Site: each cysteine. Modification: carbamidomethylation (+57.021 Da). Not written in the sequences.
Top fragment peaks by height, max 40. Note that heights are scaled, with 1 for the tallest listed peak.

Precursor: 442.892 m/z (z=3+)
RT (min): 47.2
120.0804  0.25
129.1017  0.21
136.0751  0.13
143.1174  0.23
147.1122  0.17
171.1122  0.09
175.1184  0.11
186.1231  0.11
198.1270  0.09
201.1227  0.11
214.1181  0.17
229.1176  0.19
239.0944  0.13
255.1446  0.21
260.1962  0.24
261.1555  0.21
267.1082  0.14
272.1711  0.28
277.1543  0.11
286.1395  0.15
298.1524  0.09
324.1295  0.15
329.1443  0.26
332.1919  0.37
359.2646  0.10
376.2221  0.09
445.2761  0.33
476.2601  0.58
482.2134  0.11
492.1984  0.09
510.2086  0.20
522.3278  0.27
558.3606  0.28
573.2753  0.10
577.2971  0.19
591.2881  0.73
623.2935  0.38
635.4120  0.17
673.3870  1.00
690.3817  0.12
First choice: EHGWLLDGFPR [near certain]
Modifications: none
Theoretical neutral mass: 1325.6517 Da
Matched intensity: 39%
Cleavages seen: 8 of 10
Neutral mass: 1325.654 Da
Fragment ions:
y(5): 591.2881
y(4): 476.2601
b(5): 623.2935
y(2): 272.1711
imm. F: 120.0804
y(2)-NH3: 255.1446
b(4): 510.2086
internal-LDG: 286.1395
b(3): 324.1295
b(2): 267.1082
a(4): 482.2134
y(1): 175.1184
y(5)-H2O: 573.2753
b(4)-H2O: 492.1984

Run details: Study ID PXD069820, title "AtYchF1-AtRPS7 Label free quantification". Sample source (organism): Arabidopsis thaliana. Sample conditions: material: whole seedlings; time: 11 days old. Peptides were produced with trypsin as the protease. Fragmentation was carried out by HCD, with Orbitrap Fusion Lumos as the instrument.